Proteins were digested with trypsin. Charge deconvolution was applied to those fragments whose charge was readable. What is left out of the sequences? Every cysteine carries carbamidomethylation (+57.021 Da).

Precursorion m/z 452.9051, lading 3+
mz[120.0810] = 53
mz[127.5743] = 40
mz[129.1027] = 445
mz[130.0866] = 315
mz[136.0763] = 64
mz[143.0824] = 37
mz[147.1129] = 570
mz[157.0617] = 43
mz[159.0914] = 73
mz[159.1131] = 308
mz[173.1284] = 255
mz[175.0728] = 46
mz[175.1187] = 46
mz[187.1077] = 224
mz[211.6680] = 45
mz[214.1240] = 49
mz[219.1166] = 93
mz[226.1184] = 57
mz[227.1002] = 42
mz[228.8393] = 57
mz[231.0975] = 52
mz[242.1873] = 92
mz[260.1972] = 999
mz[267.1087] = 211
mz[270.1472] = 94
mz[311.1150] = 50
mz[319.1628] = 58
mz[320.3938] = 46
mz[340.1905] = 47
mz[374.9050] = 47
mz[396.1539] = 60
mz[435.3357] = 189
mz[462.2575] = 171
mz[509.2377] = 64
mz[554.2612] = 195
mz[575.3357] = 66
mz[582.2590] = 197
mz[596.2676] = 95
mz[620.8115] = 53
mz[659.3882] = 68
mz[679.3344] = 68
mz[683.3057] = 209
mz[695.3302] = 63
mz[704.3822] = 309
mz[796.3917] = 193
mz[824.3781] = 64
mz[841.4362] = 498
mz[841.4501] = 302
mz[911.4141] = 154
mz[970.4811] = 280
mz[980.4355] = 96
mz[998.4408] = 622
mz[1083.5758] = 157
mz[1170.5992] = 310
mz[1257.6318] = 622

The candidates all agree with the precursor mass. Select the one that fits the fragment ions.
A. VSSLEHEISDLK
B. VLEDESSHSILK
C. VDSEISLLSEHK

VSSLEHEISDLK, listed as A. For the b and y ions, the match counts are 11 for A, 3 for B and 2 for C.

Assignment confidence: 0.99
Ion assignments: 129.1027 y1-H2O; 130.0866 y1-NH3; 147.1129 y1; 157.0617 internal SS-H2O; 159.1131 a2; 175.0728 internal SS; 187.1077 b2; 242.1873 y2-H2O; 260.1972 y2; 267.1087 internal EH; 396.1539 internal EHE; 462.2575 y4; 509.2377 internal LEHE; 575.3357 y5; 620.8115 y11-NH3²⁺; 704.3822 y6; 841.4362 y7; 970.4811 y8; 1083.5758 y9; 1170.5992 y10; 1257.6318 y11